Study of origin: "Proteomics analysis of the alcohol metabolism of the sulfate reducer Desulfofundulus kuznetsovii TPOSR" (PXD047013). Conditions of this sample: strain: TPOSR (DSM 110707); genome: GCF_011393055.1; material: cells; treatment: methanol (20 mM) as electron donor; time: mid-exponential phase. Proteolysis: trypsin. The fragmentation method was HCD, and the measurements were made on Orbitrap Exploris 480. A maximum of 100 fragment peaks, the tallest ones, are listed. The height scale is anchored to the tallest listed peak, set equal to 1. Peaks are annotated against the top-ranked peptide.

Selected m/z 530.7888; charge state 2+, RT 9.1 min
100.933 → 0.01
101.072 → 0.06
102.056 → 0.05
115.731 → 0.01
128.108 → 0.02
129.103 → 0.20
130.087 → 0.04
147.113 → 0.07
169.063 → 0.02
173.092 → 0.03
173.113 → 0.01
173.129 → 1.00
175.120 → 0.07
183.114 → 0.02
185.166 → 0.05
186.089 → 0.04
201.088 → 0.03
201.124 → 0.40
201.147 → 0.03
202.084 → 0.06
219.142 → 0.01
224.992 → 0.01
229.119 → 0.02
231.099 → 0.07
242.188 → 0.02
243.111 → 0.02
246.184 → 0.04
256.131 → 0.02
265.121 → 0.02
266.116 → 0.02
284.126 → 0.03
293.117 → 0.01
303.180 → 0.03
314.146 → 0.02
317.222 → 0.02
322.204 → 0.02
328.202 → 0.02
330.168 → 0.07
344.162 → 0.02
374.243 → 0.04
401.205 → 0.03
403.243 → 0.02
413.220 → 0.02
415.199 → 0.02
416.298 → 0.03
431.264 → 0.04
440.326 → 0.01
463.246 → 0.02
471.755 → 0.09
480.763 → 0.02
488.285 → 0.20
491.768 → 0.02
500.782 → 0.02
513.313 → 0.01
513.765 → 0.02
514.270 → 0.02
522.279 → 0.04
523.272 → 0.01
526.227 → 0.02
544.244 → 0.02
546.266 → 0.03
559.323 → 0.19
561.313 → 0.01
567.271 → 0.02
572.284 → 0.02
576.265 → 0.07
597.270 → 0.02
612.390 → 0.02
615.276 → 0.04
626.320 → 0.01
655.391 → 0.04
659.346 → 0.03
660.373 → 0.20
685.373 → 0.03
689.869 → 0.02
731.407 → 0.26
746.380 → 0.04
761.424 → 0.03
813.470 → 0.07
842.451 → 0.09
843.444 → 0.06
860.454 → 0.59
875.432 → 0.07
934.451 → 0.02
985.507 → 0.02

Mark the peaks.
imm(E): 102.056
y1-H2O: 129.103
y1-NH3: 130.087
y1: 147.113
int(AT): 173.092
a2: 173.129
b2-H2O: 183.114
int(AGG): 186.089
int(EA): 201.088
b2: 201.124
int(VE): 229.119
int(AGGG): 243.111
y2: 246.184
y3: 317.222
b3: 330.168
y4: 374.243
b4: 401.205
y5: 431.264
y11-NH3 2+: 471.755
y6: 488.285
precursor-NH3 2+: 522.279
y7: 559.323
y8: 660.373
y9: 731.407
y10-H2O: 842.451
y10: 860.454

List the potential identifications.
TVEATAGGGAVK
Certainty: 0.99

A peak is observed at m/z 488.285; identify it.
The ion y6 gives the peak at m/z 488.285; it corresponds to the last 6 residues (GGGAVK), charge 1+.